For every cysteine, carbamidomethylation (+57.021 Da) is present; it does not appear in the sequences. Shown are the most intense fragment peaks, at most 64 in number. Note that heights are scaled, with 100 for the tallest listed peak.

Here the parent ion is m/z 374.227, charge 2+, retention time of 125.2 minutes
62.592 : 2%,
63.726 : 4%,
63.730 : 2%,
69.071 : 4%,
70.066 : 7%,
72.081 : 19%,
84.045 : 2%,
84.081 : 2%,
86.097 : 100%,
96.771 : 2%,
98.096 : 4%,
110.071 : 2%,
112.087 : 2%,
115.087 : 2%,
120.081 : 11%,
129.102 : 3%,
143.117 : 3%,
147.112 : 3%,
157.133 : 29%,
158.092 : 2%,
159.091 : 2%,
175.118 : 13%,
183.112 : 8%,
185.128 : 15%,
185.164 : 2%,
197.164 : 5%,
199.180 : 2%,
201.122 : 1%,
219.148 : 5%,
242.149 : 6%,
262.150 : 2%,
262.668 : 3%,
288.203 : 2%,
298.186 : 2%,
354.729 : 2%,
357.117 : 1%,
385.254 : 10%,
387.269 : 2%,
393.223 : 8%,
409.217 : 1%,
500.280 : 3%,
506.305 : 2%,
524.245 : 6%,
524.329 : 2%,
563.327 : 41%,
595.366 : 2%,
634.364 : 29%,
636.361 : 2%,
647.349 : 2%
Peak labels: y1 +R (175.12), y3 +FA (393.22), y4 +L (506.31), y5 +G (563.33), y6 +A (634.36), b2 +IA (185.13), b3 +G (242.15), y1-NH3 (158.09), a2 (157.13), immonium L/I (86.10), immonium R-NH3 (112.09), immonium F (120.08)
Shortlist: {"IAGLFAR": "very high, 99%"}
Bond coverage: 5 of 6; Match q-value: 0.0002

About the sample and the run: The sample: organism: Synechococcus; treatment: cyanophage infection. Digestion was done with trypsin. Instrument = Q Exactive; fragmentation = HCD.